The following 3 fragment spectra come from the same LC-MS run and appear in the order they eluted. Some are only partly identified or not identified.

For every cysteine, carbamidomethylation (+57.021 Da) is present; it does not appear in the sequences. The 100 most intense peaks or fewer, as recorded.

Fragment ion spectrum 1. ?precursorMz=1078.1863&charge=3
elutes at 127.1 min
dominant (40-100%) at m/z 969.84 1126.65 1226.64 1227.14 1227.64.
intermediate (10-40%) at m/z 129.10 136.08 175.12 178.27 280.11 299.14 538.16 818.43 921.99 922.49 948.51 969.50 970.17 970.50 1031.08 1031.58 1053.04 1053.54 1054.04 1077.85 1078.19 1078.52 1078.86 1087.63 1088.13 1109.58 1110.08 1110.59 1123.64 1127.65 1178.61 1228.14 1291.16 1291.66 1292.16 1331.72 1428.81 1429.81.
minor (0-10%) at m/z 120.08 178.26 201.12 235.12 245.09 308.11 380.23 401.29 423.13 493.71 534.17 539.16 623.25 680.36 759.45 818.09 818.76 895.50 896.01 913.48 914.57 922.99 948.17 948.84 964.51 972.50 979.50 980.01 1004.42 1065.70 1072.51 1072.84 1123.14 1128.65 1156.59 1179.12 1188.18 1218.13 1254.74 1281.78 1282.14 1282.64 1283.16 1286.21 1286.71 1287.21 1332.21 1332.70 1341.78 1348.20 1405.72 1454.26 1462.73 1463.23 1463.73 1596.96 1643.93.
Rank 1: CFDDIEPHIFDQLIEWGLEDRELSVR via the M+1 peak
Confidence: 99%
Bond coverage: 12 of 25
Species: Saccharomyces cerevisiae
Annotated peaks: 175.12 y1 | 759.45 y6 | 380.23 y6^2 | 680.36 y11^2 | 921.99 y15^2 | 979.50 y16^2 | 1053.04 y17^2 | 1109.58 y18^2 | 1226.64 y20^2 | 1291.16 y21^2 | 1462.73 y24^2 | 308.11 b2 | 423.13 b3 | 538.16 b4 | 1156.59 y10-NH3 | 913.48 y15-NH3^2 | 1218.13 y20-NH3^2 | 1282.14 y21-H2O^2 | 280.11 a2 | 1077.85 p^3 | 120.08 immonium F | 539.16 b4 M+1 | 922.49 y15^2 M+1 | 922.99 y15^2 M+2 | 980.01 y16^2 M+1 | 1053.54 y17^2 M+1 | 1054.04 y17^2 M+2 | 1078.19 p^3 M+1 | 1078.52 p^3 M+2 | 1078.86 p^3 M+3 | 1110.08 y18^2 M+1 | 1110.59 y18^2 M+2 | 1227.14 y20^2 M+1 | 1227.64 y20^2 M+2 | 1228.14 y20^2 M+3 | 1282.64 y21-H2O^2 M+1 | 1291.66 y21^2 M+1 | 1292.16 y21^2 M+2 | 1463.23 y24^2 M+1 | 1463.73 y24^2 M+2

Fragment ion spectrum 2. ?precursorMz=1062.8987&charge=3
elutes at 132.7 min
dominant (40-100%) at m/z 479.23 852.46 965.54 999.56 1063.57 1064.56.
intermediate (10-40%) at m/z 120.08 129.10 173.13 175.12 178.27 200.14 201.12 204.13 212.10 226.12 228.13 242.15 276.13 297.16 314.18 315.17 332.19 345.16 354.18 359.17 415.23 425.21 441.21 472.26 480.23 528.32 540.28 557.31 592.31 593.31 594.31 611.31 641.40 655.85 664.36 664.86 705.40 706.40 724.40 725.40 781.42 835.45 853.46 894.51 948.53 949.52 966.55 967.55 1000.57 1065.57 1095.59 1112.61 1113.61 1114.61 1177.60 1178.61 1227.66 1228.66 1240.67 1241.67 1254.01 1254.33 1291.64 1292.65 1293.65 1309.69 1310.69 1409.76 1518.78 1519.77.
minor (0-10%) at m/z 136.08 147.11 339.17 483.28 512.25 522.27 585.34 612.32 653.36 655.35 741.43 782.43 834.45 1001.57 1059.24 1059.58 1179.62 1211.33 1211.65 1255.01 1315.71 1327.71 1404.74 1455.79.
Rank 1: APQQSVLQLFQSVQLNINNPNFLIM[Oxidation]QGK via the M+1 peak
Confidence: 98%
Bond coverage: 20 of 27
Species: Saccharomyces cerevisiae
Annotated peaks: 147.11 y1 | 204.13 y2 | 332.19 y3 | 479.23 y4 | 592.31 y5 | 705.40 y6 | 1177.60 y10 | 1291.64 y11 | 1404.74 y12 | 1518.78 y13 | 297.16 b3 | 425.21 b4 | 512.25 b5 | 611.31 b6 | 724.40 b7 | 852.46 b8 | 965.54 b9 | 1112.61 b10 | 1240.67 b11 | 1327.71 b12 | 129.10 y1-H2O | 314.18 y3-H2O | 315.17 y3-NH3 | 415.23 y4-CH4SO | 528.32 y5-CH4SO | 641.40 y6-CH4SO | 999.56 y9-CH4SO | 1113.61 y10-CH4SO | 593.31 b6-H2O | 834.45 b8-H2O | 948.53 b9-NH3 | 1095.59 b10-NH3 | 1309.69 b12-H2O | 200.14 internal VQ-CO | 212.10 internal NP | 226.12 internal PQ | 228.13 internal VQ | 242.15 internal LQ | 276.13 internal FQ | 354.18 internal PQQ | 359.17 internal PNF | 441.21 internal PQQS | 472.26 internal PNFL | 540.28 internal PQQSV | 585.34 internal PNFLI | 653.36 internal PQQSVL | 120.08 immonium F | 480.23 y4 M+1 | 594.31 b6-H2O M+1 | 612.32 b6 M+1 | 706.40 y6 M+1 | 725.40 b7 M+1 | 853.46 b8 M+1 | 949.52 b9-NH3 M+1 | 966.55 b9 M+1 | 967.55 b9 M+2 | 1000.57 y9-CH4SO M+1 | 1001.57 y9-CH4SO M+2 | 1114.61 y10-CH4SO M+1 | 1178.61 y10 M+1 | 1179.62 y10 M+2 | 1241.67 b11 M+1 | 1292.65 y11 M+1 | 1293.65 y11 M+2 | 1310.69 b12-H2O M+1 | 1519.77 y13 M+1

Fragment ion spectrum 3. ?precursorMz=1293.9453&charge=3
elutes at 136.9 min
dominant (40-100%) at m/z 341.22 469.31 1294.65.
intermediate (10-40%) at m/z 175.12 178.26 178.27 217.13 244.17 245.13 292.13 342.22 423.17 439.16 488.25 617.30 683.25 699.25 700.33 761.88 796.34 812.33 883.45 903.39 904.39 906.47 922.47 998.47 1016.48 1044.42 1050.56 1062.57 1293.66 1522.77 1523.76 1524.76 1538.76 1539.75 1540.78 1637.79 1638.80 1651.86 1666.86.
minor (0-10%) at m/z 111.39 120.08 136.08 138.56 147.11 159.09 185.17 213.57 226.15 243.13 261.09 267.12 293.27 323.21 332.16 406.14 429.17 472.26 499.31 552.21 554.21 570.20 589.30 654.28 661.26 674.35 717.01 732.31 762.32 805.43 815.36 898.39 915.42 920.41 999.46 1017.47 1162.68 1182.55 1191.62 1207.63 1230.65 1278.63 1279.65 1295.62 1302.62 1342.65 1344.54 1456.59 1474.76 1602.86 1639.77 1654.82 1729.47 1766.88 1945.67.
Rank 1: EMYQM[Oxidation]ITMGGNAELELVDSLDPFSEGVTFSVMPPK via the M+1 peak
Confidence: 50%
Also possible: EMYQMITM[Oxidation]GGNAELELVDSLDPFSEGVTFSVMPPK via the M+1 peak, probability 30%; EMYQM[Oxidation]ITMGGN[Deamidated]AELELVDSLDPFSEGVTFSVMPPK, probability 10%
Species: Saccharomyces cerevisiae
Annotated peaks for the first candidate: 147.11 y1 | 244.17 y2 | 341.22 y3 | 472.26 y4 | 805.43 y7 | 906.47 y8 | 1062.57 y10 | 1278.63 y12 | 1522.77 y14 | 761.88 y14^2 | 1637.79 y15 | 261.09 b2 | 552.21 b4 | 699.25 b5 | 812.33 b6 | 1044.42 b8 | 226.15 y2-H2O | 323.21 y3-H2O | 1295.62 y24-NH3^2 | 406.14 b3-H2O | 332.16 internal PFS | 423.17 internal MYQ | 439.16 internal YQM[Oxidation] | 570.20 internal MYQM[Oxidation] | 617.30 internal PFSEGV | 120.08 immonium F | 136.08 immonium Y | 342.22 y3 M+1 | 1279.65 y12 M+1 | 1523.76 y14 M+1 | 1524.76 y14 M+2 | 1638.80 y15 M+1

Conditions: The sample comes from Saccharomyces cerevisiae. Experimental condition: material: recombinant full-length Sgo1 with condensin holo-complex; treatment: BS3 crosslinking; extract: gel band, GluC then trypsin digest. Protein digestion was performed with trypsin. The instrument was Orbitrap Fusion Lumos.